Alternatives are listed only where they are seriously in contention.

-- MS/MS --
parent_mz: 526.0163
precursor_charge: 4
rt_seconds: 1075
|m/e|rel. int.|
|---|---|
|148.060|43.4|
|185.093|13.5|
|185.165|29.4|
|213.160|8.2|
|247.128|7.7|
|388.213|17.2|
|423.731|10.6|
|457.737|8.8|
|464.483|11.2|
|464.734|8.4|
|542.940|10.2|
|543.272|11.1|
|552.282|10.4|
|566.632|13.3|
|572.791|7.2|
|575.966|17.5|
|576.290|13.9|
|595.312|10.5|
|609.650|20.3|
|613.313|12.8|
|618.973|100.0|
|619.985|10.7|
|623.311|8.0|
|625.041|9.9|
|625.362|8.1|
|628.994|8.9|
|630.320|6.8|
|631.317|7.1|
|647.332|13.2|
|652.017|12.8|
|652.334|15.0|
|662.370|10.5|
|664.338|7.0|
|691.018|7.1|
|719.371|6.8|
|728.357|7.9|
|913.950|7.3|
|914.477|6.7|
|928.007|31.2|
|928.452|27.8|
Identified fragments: 148.060 -> y(1), 247.128 -> y(2), 388.213 -> b(6)++, 423.731 -> b(7)++, 542.940 -> b(13)+++, 543.272 -> b(9)-H2O++, 552.282 -> b(9)++, 575.966 -> b(14)+++, 576.290 -> y(5), 618.973 -> b(15)+++
Assignment: (pyro)-QERLHKAQEEHRTVEVE [99%]
Modified residues: cyclisation to pyroglutamate on the N-terminus | Elemental formula: C88H141N29O31 | Precursor error: +0.6 ppm | Share of listed intensity explained: 40% | Bond coverage: 8 of 16 | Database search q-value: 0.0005 | Species: Homo sapiens | Measured neutral mass: 2100.036 Da | Residues whose order the peaks leave open: Q1-K6, Q8-E9, E10-R12

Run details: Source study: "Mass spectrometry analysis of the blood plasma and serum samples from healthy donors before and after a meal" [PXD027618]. The sample was taken from Homo sapiens. These are peptides measured without any protease digest. Instrument of acquisition: Q Exactive HF.